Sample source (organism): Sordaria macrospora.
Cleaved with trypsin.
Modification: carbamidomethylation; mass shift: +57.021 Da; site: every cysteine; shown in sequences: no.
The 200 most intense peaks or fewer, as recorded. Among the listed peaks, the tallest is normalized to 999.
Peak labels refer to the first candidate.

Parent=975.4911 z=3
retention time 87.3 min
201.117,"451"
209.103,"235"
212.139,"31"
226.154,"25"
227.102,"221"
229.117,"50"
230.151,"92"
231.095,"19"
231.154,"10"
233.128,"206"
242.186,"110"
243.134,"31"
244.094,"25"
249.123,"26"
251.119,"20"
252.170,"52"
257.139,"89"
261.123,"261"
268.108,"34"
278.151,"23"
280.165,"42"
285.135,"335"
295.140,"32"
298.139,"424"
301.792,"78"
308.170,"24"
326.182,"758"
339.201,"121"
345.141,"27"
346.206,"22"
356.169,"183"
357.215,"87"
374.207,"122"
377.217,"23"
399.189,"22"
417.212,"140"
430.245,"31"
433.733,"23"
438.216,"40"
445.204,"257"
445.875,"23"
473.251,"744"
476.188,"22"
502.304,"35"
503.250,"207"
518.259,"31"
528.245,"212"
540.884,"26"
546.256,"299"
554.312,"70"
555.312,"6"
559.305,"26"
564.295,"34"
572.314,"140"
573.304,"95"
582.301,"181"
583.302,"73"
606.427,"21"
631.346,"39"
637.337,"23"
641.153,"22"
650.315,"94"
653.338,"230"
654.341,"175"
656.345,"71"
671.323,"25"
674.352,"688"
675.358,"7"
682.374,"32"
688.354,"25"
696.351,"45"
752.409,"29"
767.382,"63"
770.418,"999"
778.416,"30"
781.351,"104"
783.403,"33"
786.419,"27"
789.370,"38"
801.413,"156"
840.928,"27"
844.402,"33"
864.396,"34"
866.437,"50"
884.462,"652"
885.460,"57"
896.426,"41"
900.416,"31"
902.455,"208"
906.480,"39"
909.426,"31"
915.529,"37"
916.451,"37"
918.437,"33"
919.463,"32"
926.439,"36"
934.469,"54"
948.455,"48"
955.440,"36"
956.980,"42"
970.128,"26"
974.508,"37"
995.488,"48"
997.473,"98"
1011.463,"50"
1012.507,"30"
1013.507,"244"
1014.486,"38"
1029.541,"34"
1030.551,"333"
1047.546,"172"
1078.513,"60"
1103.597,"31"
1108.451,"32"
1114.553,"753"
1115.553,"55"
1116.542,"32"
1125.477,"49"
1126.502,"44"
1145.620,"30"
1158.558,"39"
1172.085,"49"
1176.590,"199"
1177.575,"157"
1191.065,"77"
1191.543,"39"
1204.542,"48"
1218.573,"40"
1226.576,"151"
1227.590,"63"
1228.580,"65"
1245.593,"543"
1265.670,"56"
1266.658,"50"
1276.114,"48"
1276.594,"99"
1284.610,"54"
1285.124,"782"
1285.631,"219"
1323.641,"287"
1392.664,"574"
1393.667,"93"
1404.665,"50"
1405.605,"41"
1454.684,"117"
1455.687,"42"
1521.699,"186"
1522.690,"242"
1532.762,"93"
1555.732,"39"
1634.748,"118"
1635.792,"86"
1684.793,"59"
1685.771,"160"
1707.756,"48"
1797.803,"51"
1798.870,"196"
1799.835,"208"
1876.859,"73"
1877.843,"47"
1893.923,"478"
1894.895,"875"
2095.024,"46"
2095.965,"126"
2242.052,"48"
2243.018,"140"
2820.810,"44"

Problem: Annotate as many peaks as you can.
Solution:
internal HA 209.103
internal TK-H2O 212.139
internal KP 226.154
internal PE 227.102
b2 229.117
internal TK 230.151
internal TK+i 231.154
internal PY-CO 233.128
internal LK 242.186
internal LE 243.134
internal EN 244.094
internal FT 249.123
internal FH-CO 257.139
internal PY 261.123
internal FH 285.135
internal PEA 298.139
y3-H2O 308.170
y3 326.182
b3-H2O 339.201
internal TEN 345.141
internal FHA 356.169
b3 357.215
internal PYL 374.207
internal FTK 377.217
y8-H2O(2+) 433.733
internal PEAF 445.204
y4 473.251
internal KPYL 502.304
internal PYLE 503.250
internal PEAFT 546.256
y5 572.314
internal PTVFH 582.301
internal PTVFH+i 583.302
b11-NH3(2+) 637.337
internal PYLEF 650.315
internal PTVFHA 653.338
internal PTVFHA+i 654.341
internal PEAFTK 674.352
internal PEAFTK+i 675.358
y7-H2O 752.409
y7 770.418
b7-H2O 783.403
b7 801.413
y8-H2O 866.437
y8 884.462
y8+i 885.460
b8 902.455
y9-H2O 995.488
b17-NH3(2+) 1012.507
y9 1013.507
b9 1030.551
y10 1114.553
y10+i 1115.553
y11-NH3 1228.580
y11 1245.593
y22-NH3(2+) 1276.114
y22(2+) 1284.610
y12 1392.664
y12+i 1393.667
y13 1521.699
y13+i 1522.690
y16-H2O 1876.859
b16-H2O 1893.923
y16 1894.895

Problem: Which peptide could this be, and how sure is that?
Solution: DLKPEAFTKPYLEFMTENPTVFHAV, almost certain

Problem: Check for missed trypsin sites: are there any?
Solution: No.

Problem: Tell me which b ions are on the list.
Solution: b2, b3, b7, b8 and b9.

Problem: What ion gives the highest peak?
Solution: m/z 770.418 represents y7, namely the last 7 residues (PTVFHAV), charge 1+.